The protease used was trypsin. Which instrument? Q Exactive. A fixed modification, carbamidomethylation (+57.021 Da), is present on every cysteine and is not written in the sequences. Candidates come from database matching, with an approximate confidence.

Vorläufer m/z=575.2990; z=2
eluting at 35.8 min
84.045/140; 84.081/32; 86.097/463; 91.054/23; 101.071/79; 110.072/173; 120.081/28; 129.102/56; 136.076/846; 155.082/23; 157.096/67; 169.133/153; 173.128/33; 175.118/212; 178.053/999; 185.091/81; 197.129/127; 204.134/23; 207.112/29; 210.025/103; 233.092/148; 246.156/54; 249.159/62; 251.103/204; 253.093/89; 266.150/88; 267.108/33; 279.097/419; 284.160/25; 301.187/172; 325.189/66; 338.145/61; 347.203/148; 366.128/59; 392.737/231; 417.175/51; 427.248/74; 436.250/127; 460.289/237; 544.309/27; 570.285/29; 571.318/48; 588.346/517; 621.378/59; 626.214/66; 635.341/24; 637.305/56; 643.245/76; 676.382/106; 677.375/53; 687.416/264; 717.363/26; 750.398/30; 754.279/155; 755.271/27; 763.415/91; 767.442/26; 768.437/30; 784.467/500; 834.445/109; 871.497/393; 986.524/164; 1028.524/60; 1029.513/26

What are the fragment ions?
  136.076 imm. Y
  588.346 y5
  784.467 y7
  86.097 imm. L/I
  279.097 b2
  871.497 y8
  687.416 y6
  460.289 y4
  392.737 y7^2+
  175.118 y1
  251.103 a2
  986.524 y9
  169.133 internal PV-28
  347.203 y3
  84.045 imm. Q-17
  197.129 internal PV
  436.250 y8^2+
  266.150 internal SPV-18
  185.091 internal SP
  101.071 imm. Q
  427.248 y8-18^2+
  157.096 internal SP-28
  325.189 internal PVQ
  366.128 b3
  246.156 y2
  571.318 y5-17
  767.442 y7-17
  284.160 internal SPV

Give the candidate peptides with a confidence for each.
YDSPVQLTAR
Reliability: 0.99
Likely co-fragmented peptide: DHSGGGDQIYIQGHASPGIYAR (4+), giving b2 253.093, b7 626.214, y6 676.382, b8 754.279, y8 834.445, y10 1028.524